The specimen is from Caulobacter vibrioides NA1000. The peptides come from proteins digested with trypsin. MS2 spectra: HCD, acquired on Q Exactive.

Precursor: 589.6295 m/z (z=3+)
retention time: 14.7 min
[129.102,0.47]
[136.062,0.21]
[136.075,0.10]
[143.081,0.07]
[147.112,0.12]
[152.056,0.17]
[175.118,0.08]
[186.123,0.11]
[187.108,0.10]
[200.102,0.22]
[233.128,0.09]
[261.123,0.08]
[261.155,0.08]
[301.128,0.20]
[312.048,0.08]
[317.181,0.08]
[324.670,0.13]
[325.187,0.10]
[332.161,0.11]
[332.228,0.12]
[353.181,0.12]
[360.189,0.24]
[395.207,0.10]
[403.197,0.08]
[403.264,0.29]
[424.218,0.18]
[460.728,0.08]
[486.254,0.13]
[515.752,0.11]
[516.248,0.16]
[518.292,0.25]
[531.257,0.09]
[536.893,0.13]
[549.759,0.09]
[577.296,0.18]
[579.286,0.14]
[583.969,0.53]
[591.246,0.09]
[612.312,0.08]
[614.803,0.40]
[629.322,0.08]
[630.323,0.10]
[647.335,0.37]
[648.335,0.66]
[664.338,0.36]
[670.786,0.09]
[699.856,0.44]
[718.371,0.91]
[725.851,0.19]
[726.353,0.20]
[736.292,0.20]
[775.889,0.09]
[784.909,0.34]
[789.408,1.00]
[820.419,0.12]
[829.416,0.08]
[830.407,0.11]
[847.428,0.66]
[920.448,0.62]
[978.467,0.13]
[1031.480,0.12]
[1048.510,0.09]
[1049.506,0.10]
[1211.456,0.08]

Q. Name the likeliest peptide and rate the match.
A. KSTPYAAQMAAEDAGKK [confident, 99%]

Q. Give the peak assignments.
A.
147.112	y1
332.228	y3
403.264	y4
518.292	y5
647.335	y6
718.371	y7
789.408	y8
395.207	y8++
920.448	y9
460.728	y9++
1048.510	y10
725.851	y14++
317.181	b3
577.296	b5
648.335	b6
324.670	b6++
360.189	b7++
847.428	b8
424.218	b8++
978.467	b9
1049.506	b10
129.102	y1-H2O
629.322	y6-H2O
515.752	y10-H2O++
630.323	b6-H2O
829.416	b8-H2O
830.407	b8-NH3
516.248	b10-H2O++
143.081	int(AA)
186.123	int(GK)
200.102	int(AQ)
233.128	int(PY-CO)
261.123	int(PY)
332.161	int(PYA)
403.197	int(PYAA)
531.257	int(PYAAQ)
136.075	imm Y
726.353	y14++ isotope

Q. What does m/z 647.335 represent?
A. m/z 647.335 corresponds to y6, i.e. the last 6 residues (EDAGKK), charge 1+.

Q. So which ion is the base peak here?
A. Identity of m/z 789.408: y8 - the last 8 residues (AAEDAGKK), charge 1+.

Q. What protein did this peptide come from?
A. Small ribosomal subunit protein uS11 (rpsK, B8H4F7), residues 57 to 73.